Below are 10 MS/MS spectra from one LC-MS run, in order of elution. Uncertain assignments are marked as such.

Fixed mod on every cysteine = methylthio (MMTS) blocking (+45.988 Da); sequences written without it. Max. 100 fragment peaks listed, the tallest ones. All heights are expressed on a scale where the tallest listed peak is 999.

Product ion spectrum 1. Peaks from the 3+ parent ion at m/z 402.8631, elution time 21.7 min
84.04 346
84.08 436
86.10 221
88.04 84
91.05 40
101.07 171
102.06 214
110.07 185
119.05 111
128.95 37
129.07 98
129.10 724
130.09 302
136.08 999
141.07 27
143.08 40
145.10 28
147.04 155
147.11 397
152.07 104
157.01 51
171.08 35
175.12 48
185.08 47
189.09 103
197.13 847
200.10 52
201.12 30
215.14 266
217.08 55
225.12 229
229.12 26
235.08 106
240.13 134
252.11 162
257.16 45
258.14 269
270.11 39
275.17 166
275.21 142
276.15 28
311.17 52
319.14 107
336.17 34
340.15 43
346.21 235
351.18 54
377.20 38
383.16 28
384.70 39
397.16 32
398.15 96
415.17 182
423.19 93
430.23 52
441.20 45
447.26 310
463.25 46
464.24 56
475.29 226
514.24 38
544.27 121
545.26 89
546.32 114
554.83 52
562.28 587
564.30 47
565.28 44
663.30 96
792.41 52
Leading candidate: YNHVQ[+0.9840]TSTQK
Certainty: toss-up
Could also be: YNHVQTSTQ[+0.9840]K (long shot)
Localization is not certain.
Precursor neutral mass: 1205.567 Da
Assignments (first sequence): 84.04 immonium Q-NH3 | 84.08 immonium K-NH3 | 101.07 immonium Q | 110.07 immonium H | 129.10 y1-H2O | 130.09 y1-NH3 | 136.08 immonium Y | 147.11 y1 | 257.16 y2-H2O | 258.14 y2-NH3 | 275.17 y2 | 351.18 int NHV | 397.16 b3-H2O | 398.15 b3-NH3 | 415.17 b3 | 463.25 y4 | 514.24 b4 | 564.30 y5 | 792.41 y7

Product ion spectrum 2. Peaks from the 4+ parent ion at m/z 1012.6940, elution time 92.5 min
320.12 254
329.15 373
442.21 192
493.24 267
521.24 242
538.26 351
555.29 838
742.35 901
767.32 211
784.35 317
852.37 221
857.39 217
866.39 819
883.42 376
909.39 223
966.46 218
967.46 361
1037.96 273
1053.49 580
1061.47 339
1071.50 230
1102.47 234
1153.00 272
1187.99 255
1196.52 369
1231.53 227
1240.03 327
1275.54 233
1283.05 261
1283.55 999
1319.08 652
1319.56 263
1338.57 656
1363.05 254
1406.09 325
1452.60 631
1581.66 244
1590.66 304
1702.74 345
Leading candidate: LNDNVNDVTSYSSASSSTEN[+0.9840]AADLHNYNGFDEHTEAR picked at isotope +2
Certainty: toss-up
Could also be: LNDNVNDVTSYSSASSSTENAADLHN[+0.9840]YNGFDEHTEAR picked at isotope +2 (long shot); LNDNVNDVTSYSSASSSTENAADLHNYN[+0.9840]GFDEHTEAR picked at isotope +2 (long shot)
Precursor neutral mass: 4046.747 Da (M+2 peak)
Assignments (first sequence): 320.12 int GFD | 329.15 int DNV | 538.26 b5-H2O | 742.35 y6 | 767.32 b7-H2O | 857.39 y7 | 866.39 b8-H2O | 909.39 y15 2+ | 967.46 b9-H2O | 1037.96 y18 2+ | 1061.47 y9 | 1102.47 y19 2+ | 1153.00 y20 2+ | 1187.99 y21-NH3 2+ | 1196.52 y21 2+ | 1231.53 y22-NH3 2+ | 1240.03 y22 2+ | 1283.55 y23 2+ | 1319.08 y24 2+ | 1338.57 y11 | 1406.09 y26 2+ | 1452.60 y12 | 1581.66 y29 2+ | 1702.74 y14

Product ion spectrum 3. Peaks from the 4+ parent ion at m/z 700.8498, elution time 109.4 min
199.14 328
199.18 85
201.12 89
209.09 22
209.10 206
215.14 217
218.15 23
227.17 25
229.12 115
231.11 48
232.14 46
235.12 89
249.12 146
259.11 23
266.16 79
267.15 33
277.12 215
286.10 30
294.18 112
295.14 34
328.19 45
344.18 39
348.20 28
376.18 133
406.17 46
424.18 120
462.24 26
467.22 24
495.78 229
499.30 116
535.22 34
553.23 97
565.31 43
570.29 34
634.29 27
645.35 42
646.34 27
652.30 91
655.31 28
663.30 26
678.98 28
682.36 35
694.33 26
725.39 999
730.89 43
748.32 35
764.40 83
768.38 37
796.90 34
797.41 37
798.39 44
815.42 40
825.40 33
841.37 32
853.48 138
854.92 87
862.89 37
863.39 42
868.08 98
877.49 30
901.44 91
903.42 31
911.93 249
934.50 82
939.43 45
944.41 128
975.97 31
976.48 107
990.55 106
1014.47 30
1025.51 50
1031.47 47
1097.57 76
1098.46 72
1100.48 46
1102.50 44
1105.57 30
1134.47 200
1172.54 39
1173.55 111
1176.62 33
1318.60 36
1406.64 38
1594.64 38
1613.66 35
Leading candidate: VVEFFEVKN[+0.9840]DSTDLADHKPENPIR
Certainty: very likely
PTMs: deamidation on N9
Formula: C124H190N32O42
Monoisotopic mass: 2799.3715 Da
Bonds covered: 13 of 23
Precursor neutral mass: 2799.370 Da
Assignments: 199.14 b2 | 328.19 b3 | 376.18 int VEF | 406.17 int EFF-H2O | 424.18 int EFF | 495.78 y8 2+ | 499.30 y4 | 553.23 int EFFE | 645.35 y11 2+ | 725.39 y6 | 796.90 y14 2+ | 797.41 y14 2+ isotope | 853.48 y7 | 868.08 y22 3+ | 903.42 y16-NH3 2+ | 911.93 y16 2+ | 975.97 y17 2+ | 990.55 y8 | 1025.51 y18 2+ | 1105.57 y9 | 1176.62 y10

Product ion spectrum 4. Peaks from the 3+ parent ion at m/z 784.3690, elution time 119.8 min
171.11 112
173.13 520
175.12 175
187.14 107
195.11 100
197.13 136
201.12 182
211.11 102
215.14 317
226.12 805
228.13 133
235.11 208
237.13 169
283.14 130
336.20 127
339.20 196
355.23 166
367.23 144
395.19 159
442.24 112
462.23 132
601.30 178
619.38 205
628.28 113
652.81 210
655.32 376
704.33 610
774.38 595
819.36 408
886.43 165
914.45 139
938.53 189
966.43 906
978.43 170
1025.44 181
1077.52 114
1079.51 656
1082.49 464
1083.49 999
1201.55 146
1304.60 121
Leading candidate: VHVGFDPETGSFVGM[+15.9949]PTNWEK picked at isotope +1
Certainty: very likely
PTMs: oxidation on M15
Formula: C106H152N26O33S
Monoisotopic mass: 2349.0736 Da
Bonds covered: 6 of 20
Precursor neutral mass: 2350.085 Da (M+1 peak)
Assignments: 237.13 b2 | 336.20 b3 | 462.23 y3 | 655.32 b6 | 774.38 y6 | 978.43 y8

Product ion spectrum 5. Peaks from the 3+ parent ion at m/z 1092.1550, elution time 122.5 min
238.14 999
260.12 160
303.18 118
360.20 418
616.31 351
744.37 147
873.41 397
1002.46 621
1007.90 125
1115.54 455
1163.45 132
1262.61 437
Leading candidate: M[+15.9949]NVAYHSTNELSNDASNFFLEEQQQGQR picked at isotope +1
Certainty: likely
Precursor neutral mass: 3273.443 Da (M+1 peak)
Assignments: 303.18 y2 | 360.20 y3 | 616.31 y5 | 744.37 y6 | 873.41 y7 | 1002.46 y8 | 1115.54 y9 | 1262.61 y10

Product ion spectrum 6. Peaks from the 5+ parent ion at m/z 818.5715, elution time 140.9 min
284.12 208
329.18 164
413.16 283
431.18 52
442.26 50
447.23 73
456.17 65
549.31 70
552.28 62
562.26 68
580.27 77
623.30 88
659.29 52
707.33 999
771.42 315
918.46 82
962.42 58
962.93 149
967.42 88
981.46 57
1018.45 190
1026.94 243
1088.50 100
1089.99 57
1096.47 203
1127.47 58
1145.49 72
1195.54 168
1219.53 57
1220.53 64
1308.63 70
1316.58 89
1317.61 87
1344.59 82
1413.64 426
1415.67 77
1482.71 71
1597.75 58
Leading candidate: EALEHPYLQTYHDPNDEPEGEPIPPSFFEFDHYK picked at isotope +1
Certainty: very likely
PTMs: none
Formula: C189H255N43O60
Monoisotopic mass: 4086.8224 Da
Bonds covered: 10 of 33
Precursor neutral mass: 4087.821 Da (M+1 peak)
Assignments: 284.12 int PEG | 413.16 int EPEG | 447.23 y3 | 456.17 int PNDE | 552.28 a5 | 562.26 y4 | 580.27 b5 | 623.30 int PEGEPI | 707.33 y11 2+ | 962.42 b16 2+ | 962.93 b16 2+ isotope | 967.42 y7-H2O | 1018.45 b17-NH3 2+ | 1026.94 b17 2+ | 1219.53 y9 | 1220.53 y9 isotope | 1316.58 y10 | 1413.64 y11 | 1482.71 b12 | 1597.75 b13

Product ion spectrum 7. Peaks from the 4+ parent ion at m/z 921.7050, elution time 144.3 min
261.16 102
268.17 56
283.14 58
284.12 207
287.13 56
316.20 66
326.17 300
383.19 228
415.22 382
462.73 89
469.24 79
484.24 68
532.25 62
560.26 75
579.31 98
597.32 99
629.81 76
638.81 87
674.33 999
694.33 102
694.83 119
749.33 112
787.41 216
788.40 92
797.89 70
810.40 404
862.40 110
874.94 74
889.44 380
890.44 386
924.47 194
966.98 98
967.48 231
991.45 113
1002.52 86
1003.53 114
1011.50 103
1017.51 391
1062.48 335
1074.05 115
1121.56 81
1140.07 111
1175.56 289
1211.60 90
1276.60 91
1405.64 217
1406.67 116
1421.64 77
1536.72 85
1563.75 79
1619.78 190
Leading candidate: GDREYQLEALTEMLTGQKPTGPGGAASHLPNAMNK picked at isotope +1
Certainty: very likely
PTMs: none
Formula: C156H252N46O53S2
Monoisotopic mass: 3681.7879 Da
Bonds covered: 16 of 34
Precursor neutral mass: 3682.791 Da (M+1 peak)
Assignments: 261.16 y2 | 283.14 int PNA | 287.13 int TGQ | 415.22 int EALT | 462.73 y8 2+ | 629.81 b11-H2O 2+ | 638.81 b11 2+ | 674.33 y6 | 694.33 b12-H2O 2+ | 694.83 b12-NH3 2+ | 749.33 b6 | 787.41 y7 | 810.40 y17 2+ | 862.40 b7 | 924.47 y8 | 966.98 y20 2+ | 967.48 y20 2+ isotope | 991.45 b8 | 1011.50 y9 | 1017.51 y21 2+ | 1062.48 b9 | 1074.05 y22 2+ | 1175.56 b10 | 1276.60 b11 | 1405.64 b12 | 1536.72 b13 | 1619.78 y17

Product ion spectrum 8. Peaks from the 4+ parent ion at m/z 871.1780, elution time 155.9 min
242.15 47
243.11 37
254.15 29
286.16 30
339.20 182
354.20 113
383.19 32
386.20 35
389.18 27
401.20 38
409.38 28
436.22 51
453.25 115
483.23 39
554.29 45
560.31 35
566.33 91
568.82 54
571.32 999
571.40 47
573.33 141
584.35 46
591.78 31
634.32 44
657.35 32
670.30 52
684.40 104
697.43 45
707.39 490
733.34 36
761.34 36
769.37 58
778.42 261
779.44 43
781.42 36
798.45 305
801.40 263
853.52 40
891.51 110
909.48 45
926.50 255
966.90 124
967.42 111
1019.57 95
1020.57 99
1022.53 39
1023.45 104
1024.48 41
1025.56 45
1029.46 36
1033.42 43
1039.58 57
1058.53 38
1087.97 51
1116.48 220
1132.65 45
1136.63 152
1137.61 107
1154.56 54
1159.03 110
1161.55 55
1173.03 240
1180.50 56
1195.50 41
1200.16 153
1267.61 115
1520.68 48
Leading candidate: SSTQDHYDVFWATQHEIEGLPLQNIPLGER picked at isotope +1
Certainty: very likely
PTMs: none
Formula: C155H230N42O50
Monoisotopic mass: 3479.6746 Da
Bonds covered: 13 of 29
Precursor neutral mass: 3480.683 Da (M+1 peak)
Assignments: 242.15 int LQ | 243.11 int QN | 286.16 y5 2+ | 339.20 int PLQ | 453.25 int PLQN | 554.29 y5-NH3 | 560.31 y10-NH3 2+ | 566.33 int PLQNI | 568.82 y10 2+ | 571.32 y5 | 684.40 y6 | 781.42 y7-NH3 | 798.45 y7 | 909.48 y8-NH3 | 926.50 y8 | 966.90 b16 2+ | 1022.53 y18 2+ | 1023.45 b17 2+ | 1033.42 b9 | 1039.58 y9 | 1087.97 b18 2+ | 1116.48 b19 2+ | 1136.63 y10 | 1173.03 b20 2+ | 1180.50 b10

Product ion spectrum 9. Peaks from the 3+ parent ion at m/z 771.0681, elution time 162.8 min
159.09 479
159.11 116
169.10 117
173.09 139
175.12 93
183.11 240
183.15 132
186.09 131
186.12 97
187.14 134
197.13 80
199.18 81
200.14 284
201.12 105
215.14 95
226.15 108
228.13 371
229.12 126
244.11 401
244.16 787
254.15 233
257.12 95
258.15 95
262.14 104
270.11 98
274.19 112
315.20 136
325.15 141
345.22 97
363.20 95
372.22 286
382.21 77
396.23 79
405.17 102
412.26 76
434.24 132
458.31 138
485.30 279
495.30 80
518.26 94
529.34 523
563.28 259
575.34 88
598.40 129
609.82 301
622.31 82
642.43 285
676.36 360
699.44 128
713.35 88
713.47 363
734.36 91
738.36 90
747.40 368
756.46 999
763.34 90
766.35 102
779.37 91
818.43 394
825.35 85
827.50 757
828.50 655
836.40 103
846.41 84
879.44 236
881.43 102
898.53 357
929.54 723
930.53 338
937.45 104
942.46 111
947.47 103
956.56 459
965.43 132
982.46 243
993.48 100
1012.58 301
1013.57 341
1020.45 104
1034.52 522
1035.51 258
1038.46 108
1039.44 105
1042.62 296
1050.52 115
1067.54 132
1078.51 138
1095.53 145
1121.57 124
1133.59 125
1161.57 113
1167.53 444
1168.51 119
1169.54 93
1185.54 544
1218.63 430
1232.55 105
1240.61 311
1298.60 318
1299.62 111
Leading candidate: GWVNEHIDSFINAAGTLLGAPK picked at isotope +1
Certainty: near certain
PTMs: none
Formula: C105H160N28O31
Monoisotopic mass: 2309.1804 Da
Bonds covered: 14 of 21
Precursor neutral mass: 2310.182 Da (M+1 peak)
Assignments: 159.09 immonium W | 226.15 y2-H2O | 244.11 b2 | 244.16 y2 | 257.12 int NAA | 315.20 y3 | 372.22 y4 | 485.30 y5 | 598.40 y6 | 699.44 y7 | 756.46 y8 | 827.50 y9 | 836.40 b7 | 898.53 y10 | 1012.58 y11 | 1013.57 y11 isotope | 1020.45 b9-H2O | 1038.46 b9 | 1167.53 b10-H2O | 1168.51 b10-NH3 | 1185.54 b10 | 1298.60 b11

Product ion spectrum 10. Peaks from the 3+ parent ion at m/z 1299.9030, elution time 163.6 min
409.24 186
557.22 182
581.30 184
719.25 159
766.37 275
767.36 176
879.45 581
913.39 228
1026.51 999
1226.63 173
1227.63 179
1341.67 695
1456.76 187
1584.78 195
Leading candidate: EINPDTNEPFDGDEGFQDEYEIDSIFLNAGDYVK picked at isotope +2
Certainty: toss-up
Precursor neutral mass: 3896.687 Da (M+2 peak)
Assignments: 409.24 y3 | 557.22 int PDTNE | 581.30 y5 | 766.37 y7 | 879.45 y8 | 913.39 b8 | 1026.51 y9 | 1226.63 y11 | 1227.63 y11 isotope | 1341.67 y12

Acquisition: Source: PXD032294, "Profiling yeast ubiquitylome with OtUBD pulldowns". Sample organism: Saccharomyces cerevisiae. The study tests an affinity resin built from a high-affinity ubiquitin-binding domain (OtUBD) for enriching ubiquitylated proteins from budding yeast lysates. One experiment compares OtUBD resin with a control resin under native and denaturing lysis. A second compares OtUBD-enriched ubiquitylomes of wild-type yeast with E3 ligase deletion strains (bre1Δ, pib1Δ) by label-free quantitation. The sample: material: whole cell lysate, affinity pulldown eluate; medium: YPD; time: mid-exponential phase. Enzyme used for proteolysis: trypsin. Instrument for these spectra: Q Exactive.